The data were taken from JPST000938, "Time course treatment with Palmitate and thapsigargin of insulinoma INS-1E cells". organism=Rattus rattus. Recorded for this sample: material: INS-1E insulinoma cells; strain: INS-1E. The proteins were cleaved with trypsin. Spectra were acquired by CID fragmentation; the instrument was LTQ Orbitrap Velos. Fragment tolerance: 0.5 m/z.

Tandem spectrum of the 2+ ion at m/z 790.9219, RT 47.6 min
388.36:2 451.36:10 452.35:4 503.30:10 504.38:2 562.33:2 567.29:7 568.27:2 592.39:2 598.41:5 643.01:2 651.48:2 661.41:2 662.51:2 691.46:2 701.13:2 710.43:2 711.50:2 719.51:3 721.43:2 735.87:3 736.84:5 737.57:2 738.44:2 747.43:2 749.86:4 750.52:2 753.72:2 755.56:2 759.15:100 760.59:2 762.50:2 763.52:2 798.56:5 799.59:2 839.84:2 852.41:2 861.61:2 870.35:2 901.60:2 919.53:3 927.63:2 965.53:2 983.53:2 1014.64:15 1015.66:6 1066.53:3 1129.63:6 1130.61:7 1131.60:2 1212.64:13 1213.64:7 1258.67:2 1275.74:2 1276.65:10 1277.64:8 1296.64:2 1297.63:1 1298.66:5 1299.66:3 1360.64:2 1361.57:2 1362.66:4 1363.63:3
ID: [+304.2054]-M[+15.9949]DSESLFK[+304.2054] (high)
Molecular formula: C55[13C]14H113N15[15N]2O22S
Precursor error: -5.4 ppm
Matched intensity: 22%
Fragment matches:
- 451.36: y1
- 598.41: y2
- 711.50: y3
- 798.56: y4
- 1014.64: y6
- 1129.63: y7
- 567.29: b2
- 983.53: b6
- 1130.61: b7
- 965.53: b6-H2O
- 568.27: b2 13C
- 799.59: y4 13C
- 1015.66: y6 13C
- 1131.60: b7 13C